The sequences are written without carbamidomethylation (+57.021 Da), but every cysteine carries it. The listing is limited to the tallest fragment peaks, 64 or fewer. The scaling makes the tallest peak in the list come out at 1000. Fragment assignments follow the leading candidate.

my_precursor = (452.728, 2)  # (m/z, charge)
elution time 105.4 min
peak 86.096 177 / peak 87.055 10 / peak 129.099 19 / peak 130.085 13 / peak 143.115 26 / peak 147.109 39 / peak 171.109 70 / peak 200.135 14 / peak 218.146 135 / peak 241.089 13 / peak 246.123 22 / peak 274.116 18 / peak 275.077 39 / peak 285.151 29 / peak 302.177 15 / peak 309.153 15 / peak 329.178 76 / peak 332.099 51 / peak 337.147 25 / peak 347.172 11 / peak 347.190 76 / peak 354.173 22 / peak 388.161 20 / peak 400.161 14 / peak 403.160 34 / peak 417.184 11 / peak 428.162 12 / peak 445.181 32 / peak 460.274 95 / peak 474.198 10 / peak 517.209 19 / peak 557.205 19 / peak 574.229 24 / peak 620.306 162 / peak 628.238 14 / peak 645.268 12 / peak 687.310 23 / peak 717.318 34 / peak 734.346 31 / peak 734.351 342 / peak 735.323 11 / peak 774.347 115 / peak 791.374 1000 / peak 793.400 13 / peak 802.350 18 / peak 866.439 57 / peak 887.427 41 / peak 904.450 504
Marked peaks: 218.146 (y2+), 347.190 (y3+), 460.274 (y4+), 620.306 (y5+), 734.351 (y6+), 791.374 (y7+), 171.109 (b2+), 285.151 (b3+), 445.181 (b4+), 687.310 (b6+), 130.085 (y1-NH3+), 329.178 (y3-H2O+), 717.318 (y6-NH3+), 774.347 (y7-NH3+), 428.162 (b4-NH3+), 143.115 (a2+), 904.450 (precursor+), 275.077 (internal NC), 332.099 (internal GNC), 388.161 (internal NCL), 403.160 (internal CLE), 474.198 (internal CLEA), 86.096 (imm L/I), 87.055 (imm N)
Leading candidate: LGNCLEAK, probability 99%
Formula: C37H65N11O13S
Share of listed intensity explained: 86%
Backbone bonds with an ion: 6 of 7

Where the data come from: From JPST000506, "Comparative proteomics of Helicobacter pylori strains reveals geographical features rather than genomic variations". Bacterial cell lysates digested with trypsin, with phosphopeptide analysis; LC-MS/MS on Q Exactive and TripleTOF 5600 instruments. Sample conditions: organism: Helicobacter pylori. Digest: trypsin.